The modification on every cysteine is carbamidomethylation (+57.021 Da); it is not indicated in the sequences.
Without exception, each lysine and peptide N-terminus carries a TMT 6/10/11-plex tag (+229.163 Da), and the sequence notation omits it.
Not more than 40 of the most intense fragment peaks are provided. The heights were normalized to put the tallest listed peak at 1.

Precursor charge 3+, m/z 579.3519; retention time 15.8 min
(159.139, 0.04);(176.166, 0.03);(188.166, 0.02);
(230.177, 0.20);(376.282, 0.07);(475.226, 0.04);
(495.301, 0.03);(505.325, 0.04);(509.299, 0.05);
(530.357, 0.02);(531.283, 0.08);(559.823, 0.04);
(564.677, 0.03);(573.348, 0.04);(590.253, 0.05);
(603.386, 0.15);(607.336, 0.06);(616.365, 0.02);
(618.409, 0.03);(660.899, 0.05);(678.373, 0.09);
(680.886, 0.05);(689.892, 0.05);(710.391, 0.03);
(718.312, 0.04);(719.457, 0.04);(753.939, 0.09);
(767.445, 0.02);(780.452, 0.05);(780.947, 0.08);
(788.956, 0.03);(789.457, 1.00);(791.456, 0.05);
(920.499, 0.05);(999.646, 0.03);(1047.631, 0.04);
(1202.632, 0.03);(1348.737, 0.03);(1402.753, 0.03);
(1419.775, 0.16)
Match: WDKETLEK, 99%
Mods: only the fixed ones | Molecular formula: C71[13C]12H133N14[15N]3O22 | Calculated monoisotopic mass: 1735.0125 Da | Error: +12.3 ppm | Explained intensity: 22% | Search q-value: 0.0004 | Protein match: Phosphoribosylaminoimidazole-succinocarboxamide synthase (purC, P0A7D9) | Protein positions: 201-208 | Taxon: Escherichia coli | Termini: one end was not made by the enzyme | Order not shown by the fragments: K3-E4
What each peak is: [(376.282, "y1"), (505.325, "y2"), (509.299, "b4++"), (531.283, "b2"), (559.823, "b5++"), (573.348, "precursor-H2O+++"), (603.386, "y6++"), (616.365, "b6++"), (618.409, "y3"), (660.899, "y7++"), (680.886, "b7++"), (719.457, "y4")]

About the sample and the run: The biological material was derived from Escherichia coli. Experimental condition: strain: DH5-alpha; material: cell lysate digest; medium: LB broth. Enzyme used for proteolysis: trypsin. Recorded with HCD fragmentation (instrument: Orbitrap Fusion).